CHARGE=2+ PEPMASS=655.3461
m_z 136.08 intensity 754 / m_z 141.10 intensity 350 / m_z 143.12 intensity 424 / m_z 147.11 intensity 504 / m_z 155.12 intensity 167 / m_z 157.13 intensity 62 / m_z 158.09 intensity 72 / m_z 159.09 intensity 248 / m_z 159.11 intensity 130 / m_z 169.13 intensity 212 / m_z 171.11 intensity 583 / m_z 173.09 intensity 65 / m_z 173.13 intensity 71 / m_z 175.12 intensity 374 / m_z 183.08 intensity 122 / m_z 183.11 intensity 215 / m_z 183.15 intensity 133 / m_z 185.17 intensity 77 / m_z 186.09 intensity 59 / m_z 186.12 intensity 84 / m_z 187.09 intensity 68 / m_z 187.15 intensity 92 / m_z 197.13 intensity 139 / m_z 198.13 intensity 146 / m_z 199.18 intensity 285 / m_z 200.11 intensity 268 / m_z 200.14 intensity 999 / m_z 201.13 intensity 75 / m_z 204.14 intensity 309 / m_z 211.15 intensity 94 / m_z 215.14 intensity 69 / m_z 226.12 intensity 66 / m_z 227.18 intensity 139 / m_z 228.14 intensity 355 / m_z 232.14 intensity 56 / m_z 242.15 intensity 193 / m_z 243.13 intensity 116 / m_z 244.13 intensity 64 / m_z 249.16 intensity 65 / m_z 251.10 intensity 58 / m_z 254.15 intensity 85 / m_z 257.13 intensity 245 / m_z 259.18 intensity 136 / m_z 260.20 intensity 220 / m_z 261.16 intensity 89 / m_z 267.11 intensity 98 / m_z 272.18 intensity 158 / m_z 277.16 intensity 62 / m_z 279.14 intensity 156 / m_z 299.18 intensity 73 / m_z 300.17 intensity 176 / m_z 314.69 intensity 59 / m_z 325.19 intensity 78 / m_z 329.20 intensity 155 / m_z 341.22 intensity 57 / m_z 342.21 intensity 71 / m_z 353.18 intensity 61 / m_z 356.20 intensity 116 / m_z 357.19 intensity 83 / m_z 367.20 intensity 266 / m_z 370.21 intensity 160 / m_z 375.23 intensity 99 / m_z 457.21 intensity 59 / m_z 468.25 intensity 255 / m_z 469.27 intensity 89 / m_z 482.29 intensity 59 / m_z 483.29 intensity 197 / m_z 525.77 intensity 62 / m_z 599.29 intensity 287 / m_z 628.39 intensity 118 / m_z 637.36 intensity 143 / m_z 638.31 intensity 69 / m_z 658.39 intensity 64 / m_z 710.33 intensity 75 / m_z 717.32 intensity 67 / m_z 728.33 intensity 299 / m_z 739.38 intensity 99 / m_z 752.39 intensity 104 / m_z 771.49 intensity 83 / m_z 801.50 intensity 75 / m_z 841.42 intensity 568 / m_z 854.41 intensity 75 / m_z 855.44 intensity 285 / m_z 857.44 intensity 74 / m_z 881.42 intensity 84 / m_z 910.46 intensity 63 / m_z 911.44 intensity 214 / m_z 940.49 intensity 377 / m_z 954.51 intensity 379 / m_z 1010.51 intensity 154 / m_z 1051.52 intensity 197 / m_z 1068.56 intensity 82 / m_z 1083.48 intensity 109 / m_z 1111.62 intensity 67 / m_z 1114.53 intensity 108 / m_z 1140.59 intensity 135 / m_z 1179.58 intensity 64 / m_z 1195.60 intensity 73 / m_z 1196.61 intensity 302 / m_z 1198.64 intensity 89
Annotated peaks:
* 147.11 = y1 +K
* 204.14 = y2 +G
* 367.20 = y3 +Y
* 468.25 = y4 +T
* 599.29 = y5 +M
* 728.33 = y6 +E
* 841.42 = y7 +L
* 940.49 = y8 +V
* 1196.61 = y11 +GAQ
* 171.11 = b2 +IG
* 242.15 = b3 +A
* 370.21 = b4 +Q
* 186.12 = y2-H2O
* 710.33 = y6-H2O
* 1051.52 = y9-NH3
* 525.77 = y9-H2O^2
* 1179.58 = y11-NH3
* 353.18 = b4-NH3
* 143.12 = a2
* 257.13 = GAQ internal
* 299.18 = AQV internal
* 356.20 = GAQV internal
* 136.08 = imm(Y)
Putative peptide: IGAQVLEMTYGK
Confidence: 0.99
PTMs: none
Mass error: +2.2 ppm
Cleavages seen: 11 of 11
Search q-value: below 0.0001
Organism: Bombyx mori
Precursor neutral mass: 1308.678 Da
Order not fixed by the main ion series: none

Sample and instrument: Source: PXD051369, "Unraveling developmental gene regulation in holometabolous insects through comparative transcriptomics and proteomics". The sample was sourced from Bombyx mori. Recorded for this sample: material: whole animal; time: egg, freshly laid (white); stage: egg. Proteins were digested with trypsin. MS instrument: Orbitrap Exploris 480 | fragmentation: HCD.